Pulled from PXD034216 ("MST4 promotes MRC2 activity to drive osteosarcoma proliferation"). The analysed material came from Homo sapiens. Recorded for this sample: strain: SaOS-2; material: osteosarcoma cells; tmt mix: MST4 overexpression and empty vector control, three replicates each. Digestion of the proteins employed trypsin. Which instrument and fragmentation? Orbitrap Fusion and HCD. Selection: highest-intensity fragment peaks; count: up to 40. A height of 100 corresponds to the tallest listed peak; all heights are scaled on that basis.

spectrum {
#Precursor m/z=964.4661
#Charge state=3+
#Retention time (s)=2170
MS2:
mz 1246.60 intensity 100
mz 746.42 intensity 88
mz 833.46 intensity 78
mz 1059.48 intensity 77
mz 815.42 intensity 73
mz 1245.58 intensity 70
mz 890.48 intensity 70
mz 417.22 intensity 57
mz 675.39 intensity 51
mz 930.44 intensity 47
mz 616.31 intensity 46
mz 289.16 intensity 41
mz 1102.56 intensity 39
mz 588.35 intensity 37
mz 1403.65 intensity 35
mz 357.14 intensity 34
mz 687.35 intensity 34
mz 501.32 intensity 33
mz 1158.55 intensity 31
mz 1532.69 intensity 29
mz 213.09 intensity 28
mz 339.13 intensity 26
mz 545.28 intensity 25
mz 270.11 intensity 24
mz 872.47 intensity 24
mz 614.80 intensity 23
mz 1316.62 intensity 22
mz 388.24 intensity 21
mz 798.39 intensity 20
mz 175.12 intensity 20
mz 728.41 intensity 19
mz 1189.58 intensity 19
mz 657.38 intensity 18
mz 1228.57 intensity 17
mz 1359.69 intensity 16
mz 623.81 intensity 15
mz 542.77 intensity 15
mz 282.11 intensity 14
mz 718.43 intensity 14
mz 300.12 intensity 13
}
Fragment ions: 175.12 -> y(1) +R; 289.16 -> y(3) +GG; 417.22 -> y(5) +GA; 545.28 -> y(6) +Q; 616.31 -> y(7) +A; 687.35 -> y(8) +A; 815.42 -> y(9) +Q; 930.44 -> y(10) +D; 1059.48 -> y(11) +E; 1158.55 -> y(12) +V; 1245.58 -> y(13) +S; 1316.62 -> y(14) +A; 1403.65 -> y(15) +S; 1532.69 -> y(16) +E; 388.24 -> b(2) +[TMT6plex]-SA; 501.32 -> b(3) +L; 588.35 -> b(4) +S; 675.39 -> b(5) +S; 746.42 -> b(6) +A; 833.46 -> b(7) +S; 890.48 -> b(8) +G; 1102.56 -> b(10) +PD; 1189.58 -> b(11) +S; 1359.69 -> b(13) +GI; 798.39 -> y(9)-NH3; 657.38 -> b(5)-H2O; 728.41 -> b(6)-H2O; 872.47 -> b(8)-H2O; 718.43 -> a(6); 213.09 -> int PD; 270.11 -> int GPD; 282.11 -> int PDS-H2O; 300.12 -> int PDS; 357.14 -> int SGPD
Ranking:
1) [TMT6plex]-SALSSASGPDSGIESASVEDQAAQGAGGR 99%
Monoisotopic mass: 2890.3743 Da; Intensity explained: 87%; Bonds covered: 23 of 28; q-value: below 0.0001; Order taken from the database: S1-A2, P9-D10, G12-I13, G25-A26